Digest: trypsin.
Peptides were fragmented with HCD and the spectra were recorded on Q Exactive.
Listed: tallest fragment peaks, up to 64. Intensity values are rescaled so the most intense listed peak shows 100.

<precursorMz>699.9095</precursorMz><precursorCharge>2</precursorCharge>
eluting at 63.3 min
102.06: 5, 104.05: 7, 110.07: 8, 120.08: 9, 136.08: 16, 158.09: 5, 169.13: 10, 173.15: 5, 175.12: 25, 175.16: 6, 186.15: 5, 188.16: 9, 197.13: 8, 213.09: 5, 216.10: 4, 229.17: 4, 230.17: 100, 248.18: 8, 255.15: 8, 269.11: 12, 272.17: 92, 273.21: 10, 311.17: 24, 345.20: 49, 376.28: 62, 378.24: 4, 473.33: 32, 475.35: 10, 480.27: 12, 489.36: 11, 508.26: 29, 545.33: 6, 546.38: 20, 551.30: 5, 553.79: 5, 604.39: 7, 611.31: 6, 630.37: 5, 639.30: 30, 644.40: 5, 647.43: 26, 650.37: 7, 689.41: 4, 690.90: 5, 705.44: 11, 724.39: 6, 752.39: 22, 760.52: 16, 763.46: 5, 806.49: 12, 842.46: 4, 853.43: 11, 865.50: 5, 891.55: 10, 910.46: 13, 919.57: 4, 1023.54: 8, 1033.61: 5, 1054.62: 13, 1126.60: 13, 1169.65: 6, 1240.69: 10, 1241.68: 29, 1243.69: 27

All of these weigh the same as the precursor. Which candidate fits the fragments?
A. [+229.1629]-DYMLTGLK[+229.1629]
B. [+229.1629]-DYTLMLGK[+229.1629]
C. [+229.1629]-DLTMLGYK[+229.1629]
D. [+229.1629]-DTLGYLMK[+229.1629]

The answer is A.

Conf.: 99%
Fragment assignments: 376.28 y1, 489.36 y2, 546.38 y3, 647.43 y4, 760.52 y5, 891.55 y6, 1054.62 y7, 345.20 b1, 508.26 b2, 639.30 b3, 752.39 b4, 853.43 b5, 910.46 b6, 1023.54 b7, 480.27 a2, 611.31 a3, 724.39 a4, 690.90 prec-H2O^2, 104.05 immonium M, 136.08 immonium Y, 230.17 intact tag